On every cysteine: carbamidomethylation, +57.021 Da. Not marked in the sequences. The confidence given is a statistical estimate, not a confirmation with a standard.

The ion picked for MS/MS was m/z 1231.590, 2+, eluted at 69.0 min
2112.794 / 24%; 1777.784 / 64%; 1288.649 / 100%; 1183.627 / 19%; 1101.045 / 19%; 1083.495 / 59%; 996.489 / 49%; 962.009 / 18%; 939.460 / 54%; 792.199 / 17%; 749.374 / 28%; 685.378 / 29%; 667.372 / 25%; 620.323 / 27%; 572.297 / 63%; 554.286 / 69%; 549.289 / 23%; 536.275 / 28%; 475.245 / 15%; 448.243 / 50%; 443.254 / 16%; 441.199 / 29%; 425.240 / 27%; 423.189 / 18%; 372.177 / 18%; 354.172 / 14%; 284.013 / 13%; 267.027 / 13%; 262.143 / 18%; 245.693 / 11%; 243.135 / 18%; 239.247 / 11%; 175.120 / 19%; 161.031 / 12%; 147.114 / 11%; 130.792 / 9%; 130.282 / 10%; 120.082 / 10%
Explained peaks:
m/z 147.114: y(1) +K
m/z 262.143: y(2) +D
m/z 448.243: y(4) +SV
m/z 549.289: y(5) +T
m/z 620.323: y(6) +A
m/z 749.374: y(7) +E
m/z 1288.649: y(12)
m/z 1777.784: y(16)
m/z 243.135: b(2) +EL
m/z 372.177: b(3) +E
m/z 572.297: b(5) +SL
m/z 685.378: b(6) +I
m/z 354.172: b(3)-H2O
m/z 441.199: b(4)-H2O
m/z 554.286: b(5)-H2O
m/z 667.372: b(6)-H2O
m/z 443.254: LESL internal
Leading candidate: ELESLIMQDDPQNSIEATSVDK
Reliability: very high
Not ruled out: none found
Monoisotopic mass: 2461.1530 Da
Explained intensity: 57%
Precursor neutral mass: 2461.165 Da
Stretches of unproven order: E1-L2, S4-L5, M7-D10, P11-I15, S19-V20

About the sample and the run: Source species: Homo sapiens. Proteolysis was carried out with trypsin. Fragmentation type: HCD.